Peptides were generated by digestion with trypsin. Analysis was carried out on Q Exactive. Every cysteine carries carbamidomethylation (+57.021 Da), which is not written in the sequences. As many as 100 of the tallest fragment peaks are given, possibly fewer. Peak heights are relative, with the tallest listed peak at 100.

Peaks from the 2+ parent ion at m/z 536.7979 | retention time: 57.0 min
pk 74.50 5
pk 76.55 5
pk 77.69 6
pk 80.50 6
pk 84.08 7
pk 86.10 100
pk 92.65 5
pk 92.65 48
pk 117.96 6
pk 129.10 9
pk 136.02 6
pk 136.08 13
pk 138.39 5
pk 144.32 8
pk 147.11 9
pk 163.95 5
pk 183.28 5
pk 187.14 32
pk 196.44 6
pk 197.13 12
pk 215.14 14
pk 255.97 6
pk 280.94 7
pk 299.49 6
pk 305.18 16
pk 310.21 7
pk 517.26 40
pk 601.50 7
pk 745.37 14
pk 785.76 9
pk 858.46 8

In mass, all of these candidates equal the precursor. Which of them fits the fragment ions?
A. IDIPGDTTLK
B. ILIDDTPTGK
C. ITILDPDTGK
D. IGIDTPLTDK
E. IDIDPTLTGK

(C)
In terms of matched b and y ions, the counts are 1 for A, 2 for B, 6 for C, 1 for D and 2 for E.

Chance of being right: 99%
Peak assignments:
  147.11 y1
  305.18 y3
  517.26 y5
  745.37 y7
  858.46 y8
  215.14 b2
  129.10 y1-H2O
  197.13 b2-H2O
  310.21 b3-H2O
  187.14 a2
  84.08 K-NH3 immonium
  86.10 L/I immonium